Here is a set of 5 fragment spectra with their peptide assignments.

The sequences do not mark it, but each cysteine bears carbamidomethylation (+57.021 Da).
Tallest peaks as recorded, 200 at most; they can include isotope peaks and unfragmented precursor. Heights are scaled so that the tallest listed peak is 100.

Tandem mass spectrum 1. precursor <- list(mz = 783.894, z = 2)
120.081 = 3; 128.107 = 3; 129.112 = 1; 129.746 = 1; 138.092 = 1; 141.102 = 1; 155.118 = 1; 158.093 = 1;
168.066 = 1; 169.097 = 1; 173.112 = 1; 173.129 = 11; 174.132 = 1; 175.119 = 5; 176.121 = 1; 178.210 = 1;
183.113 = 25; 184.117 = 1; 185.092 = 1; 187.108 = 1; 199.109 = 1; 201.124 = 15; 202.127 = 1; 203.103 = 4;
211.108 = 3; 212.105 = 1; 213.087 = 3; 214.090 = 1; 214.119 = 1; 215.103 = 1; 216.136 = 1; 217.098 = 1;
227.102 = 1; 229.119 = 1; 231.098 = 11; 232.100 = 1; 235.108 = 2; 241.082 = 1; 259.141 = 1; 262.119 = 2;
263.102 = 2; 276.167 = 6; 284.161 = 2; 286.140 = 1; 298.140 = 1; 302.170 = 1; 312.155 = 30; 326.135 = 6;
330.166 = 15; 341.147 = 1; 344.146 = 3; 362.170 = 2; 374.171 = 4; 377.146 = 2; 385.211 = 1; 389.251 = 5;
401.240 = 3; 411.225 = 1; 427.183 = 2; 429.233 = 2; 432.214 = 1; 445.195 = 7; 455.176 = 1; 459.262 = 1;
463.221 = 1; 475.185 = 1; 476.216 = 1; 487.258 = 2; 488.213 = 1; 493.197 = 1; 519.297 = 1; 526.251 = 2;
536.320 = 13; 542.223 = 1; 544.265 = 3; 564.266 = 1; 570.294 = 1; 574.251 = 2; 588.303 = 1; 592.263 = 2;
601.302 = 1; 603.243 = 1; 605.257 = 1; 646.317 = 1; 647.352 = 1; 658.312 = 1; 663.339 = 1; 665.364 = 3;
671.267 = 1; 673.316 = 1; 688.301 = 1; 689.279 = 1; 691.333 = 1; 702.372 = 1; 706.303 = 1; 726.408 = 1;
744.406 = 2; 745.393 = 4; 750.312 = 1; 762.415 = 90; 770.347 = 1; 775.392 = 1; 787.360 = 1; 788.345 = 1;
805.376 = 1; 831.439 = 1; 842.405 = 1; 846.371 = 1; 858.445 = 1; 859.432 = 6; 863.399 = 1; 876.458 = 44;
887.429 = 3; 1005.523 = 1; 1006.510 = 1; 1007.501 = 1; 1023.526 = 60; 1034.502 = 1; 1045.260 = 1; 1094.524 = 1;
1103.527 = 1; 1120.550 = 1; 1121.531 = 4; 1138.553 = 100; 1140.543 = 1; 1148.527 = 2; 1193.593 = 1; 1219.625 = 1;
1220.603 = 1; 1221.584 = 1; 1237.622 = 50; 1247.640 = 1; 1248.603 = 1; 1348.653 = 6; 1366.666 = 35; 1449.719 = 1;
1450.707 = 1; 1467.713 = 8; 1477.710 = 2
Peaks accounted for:
175.119  y1
276.167  y2
389.251  y3
536.320  y4
665.364  y5
762.415  y6
876.458  y7
1023.526  y8
1138.553  y9
1237.622  y10
1366.666  y11
1467.713  y12
201.124  b2
330.166  b3
429.233  b4
544.265  b5
691.333  b6
805.376  b7
158.093  y1-NH3
259.141  y2-NH3
519.297  y4-NH3
647.352  y5-H2O
744.406  y6-H2O
745.393  y6-NH3
858.445  y7-H2O
859.432  y7-NH3
1005.523  y8-H2O
1120.550  y9-H2O
1121.531  y9-NH3
1220.603  y10-NH3
1348.653  y11-H2O
183.113  b2-H2O
312.155  b3-H2O
411.225  b4-H2O
526.251  b5-H2O
673.316  b6-H2O
787.360  b7-H2O
788.345  b7-NH3
173.129  a2
302.170  a3
401.240  a4
663.339  a6
187.108  internal VD-CO
199.109  internal PE-CO
203.103  internal TE-CO
211.108  internal EV-H2O
212.105  internal NP
213.087  internal TE-H2O
215.103  internal VD
227.102  internal PE
229.119  internal EV
231.098  internal TE
235.108  internal DF-CO
262.119  internal FN
263.102  internal DF
326.135  internal EVD-H2O
341.147  internal NPE
344.146  internal EVD
362.170  internal VDF
374.171  internal PEF
377.146  internal DFN
445.195  internal TEVD
476.216  internal VDFN
487.258  internal PEFI
488.213  internal FNPE
588.303  internal PEFIT
120.081  imm. F
129.112  imm. R
174.132  a2 13C
176.121  y1 13C
184.117  b2-H2O 13C
202.127  b2 13C
214.090  internal TE-H2O 13C
232.100  internal TE 13C
Call: VTEVDFNPEFITR
Reliability: near certain
Calculated monoisotopic mass: 1565.7726 Da; Species: Trichoplusia ni

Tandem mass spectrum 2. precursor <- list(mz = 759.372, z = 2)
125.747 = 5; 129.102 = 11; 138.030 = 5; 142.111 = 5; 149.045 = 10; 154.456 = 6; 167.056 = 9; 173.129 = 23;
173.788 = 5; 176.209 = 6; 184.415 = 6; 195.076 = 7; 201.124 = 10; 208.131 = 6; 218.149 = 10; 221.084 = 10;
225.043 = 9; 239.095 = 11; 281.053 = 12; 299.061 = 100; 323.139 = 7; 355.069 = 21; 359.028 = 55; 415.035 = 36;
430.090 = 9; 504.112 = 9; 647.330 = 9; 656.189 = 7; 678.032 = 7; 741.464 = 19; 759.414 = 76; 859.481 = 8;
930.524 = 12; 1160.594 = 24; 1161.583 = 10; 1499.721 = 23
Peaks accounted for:
647.330  y5
859.481  y7
930.524  y8
1160.594  y10
Call: QTQDDAVLCVVNR
Reliability: very likely
Calculated monoisotopic mass: 1516.7304 Da

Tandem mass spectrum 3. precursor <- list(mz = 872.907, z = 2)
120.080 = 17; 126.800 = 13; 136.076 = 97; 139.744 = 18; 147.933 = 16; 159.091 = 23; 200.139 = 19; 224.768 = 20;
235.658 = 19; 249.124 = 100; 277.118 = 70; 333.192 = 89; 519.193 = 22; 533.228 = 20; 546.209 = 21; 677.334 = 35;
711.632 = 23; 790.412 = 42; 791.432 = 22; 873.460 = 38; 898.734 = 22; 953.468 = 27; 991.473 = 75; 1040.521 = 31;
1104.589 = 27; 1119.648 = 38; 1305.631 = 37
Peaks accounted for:
333.192  y2
991.473  y8
1305.631  y11
277.118  b2
249.124  a2
120.080  imm. F
136.076  imm. Y
159.091  imm. W
Call: EFYSNLDDSDLIWK
Reliability: very likely
Calculated monoisotopic mass: 1743.7992 Da

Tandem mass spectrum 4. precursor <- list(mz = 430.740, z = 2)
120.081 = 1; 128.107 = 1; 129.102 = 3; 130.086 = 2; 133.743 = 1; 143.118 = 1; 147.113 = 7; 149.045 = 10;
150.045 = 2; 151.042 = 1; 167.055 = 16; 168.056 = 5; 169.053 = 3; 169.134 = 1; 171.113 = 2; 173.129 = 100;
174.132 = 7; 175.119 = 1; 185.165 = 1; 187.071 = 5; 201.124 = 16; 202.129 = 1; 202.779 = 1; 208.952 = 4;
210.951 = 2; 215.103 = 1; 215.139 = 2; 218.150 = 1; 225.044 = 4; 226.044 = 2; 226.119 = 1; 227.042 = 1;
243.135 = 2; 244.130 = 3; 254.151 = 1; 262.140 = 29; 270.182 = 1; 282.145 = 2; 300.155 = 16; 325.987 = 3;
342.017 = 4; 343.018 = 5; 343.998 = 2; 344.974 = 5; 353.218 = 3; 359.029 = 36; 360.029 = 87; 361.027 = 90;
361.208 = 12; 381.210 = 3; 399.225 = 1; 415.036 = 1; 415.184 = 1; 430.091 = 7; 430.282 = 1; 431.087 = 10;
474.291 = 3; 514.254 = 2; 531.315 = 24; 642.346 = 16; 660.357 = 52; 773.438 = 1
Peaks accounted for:
147.113  y1
262.140  y2
361.208  y3
474.291  y4
531.315  y5
660.357  y6
773.438  y7
201.124  b2
129.102  y1-H2O
130.086  y1-NH3
244.130  y2-H2O
642.346  y6-H2O
173.129  a2
143.118  internal GL-CO
171.113  internal GL
187.071  internal EG
215.103  internal VD
215.139  internal LE-CO
243.135  internal LE
270.182  internal GLV
282.145  internal LEG-H2O
300.155  internal LEG
399.225  internal EGLV
174.132  a2 13C
202.129  b2 13C
Call: SLEGLVDK
Reliability: near certain
Calculated monoisotopic mass: 859.4651 Da; Species: Trichoplusia ni

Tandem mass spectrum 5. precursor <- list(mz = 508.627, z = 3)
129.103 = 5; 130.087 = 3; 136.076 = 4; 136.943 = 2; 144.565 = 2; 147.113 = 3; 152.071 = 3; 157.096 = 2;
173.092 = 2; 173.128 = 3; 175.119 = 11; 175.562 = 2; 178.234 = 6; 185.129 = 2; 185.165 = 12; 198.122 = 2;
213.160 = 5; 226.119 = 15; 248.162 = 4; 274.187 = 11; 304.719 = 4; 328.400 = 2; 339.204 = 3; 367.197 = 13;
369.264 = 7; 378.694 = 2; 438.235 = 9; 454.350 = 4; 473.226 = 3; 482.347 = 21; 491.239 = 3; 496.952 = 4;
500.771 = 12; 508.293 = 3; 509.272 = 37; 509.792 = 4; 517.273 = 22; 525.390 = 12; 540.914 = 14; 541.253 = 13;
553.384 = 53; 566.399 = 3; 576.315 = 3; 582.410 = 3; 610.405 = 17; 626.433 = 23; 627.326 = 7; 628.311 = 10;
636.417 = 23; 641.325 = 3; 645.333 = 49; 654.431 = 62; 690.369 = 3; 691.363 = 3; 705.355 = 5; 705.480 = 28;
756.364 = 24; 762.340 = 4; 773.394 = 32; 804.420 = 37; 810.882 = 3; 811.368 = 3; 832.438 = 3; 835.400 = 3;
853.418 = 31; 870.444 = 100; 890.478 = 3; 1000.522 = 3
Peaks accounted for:
175.119  y1
274.187  y2
517.273  y4
645.333  y5
773.394  y6
870.444  y7
369.264  b3
482.347  b4
553.384  b5
654.431  b6
627.326  y5-H2O
628.311  y5-NH3
756.364  y6-NH3
853.418  y7-NH3
636.417  b6-H2O
454.350  a4
525.390  a5
626.433  a6
173.092  internal AT
185.129  internal LA
185.165  internal LV-CO
198.122  internal PQ-CO
213.160  internal LV
226.119  internal PQ
Call: RLVLATPQQNEVR
Reliability: near certain
Calculated monoisotopic mass: 1522.8580 Da; Species: Trichoplusia ni

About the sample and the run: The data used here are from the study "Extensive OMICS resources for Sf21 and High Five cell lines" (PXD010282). Species in the dataset: Spodoptera frugiperda and Trichoplusia ni. Protein cleavage by trypsin. Fragment m/z values are singly charged equivalents where a charge could be assigned, and as recorded otherwise.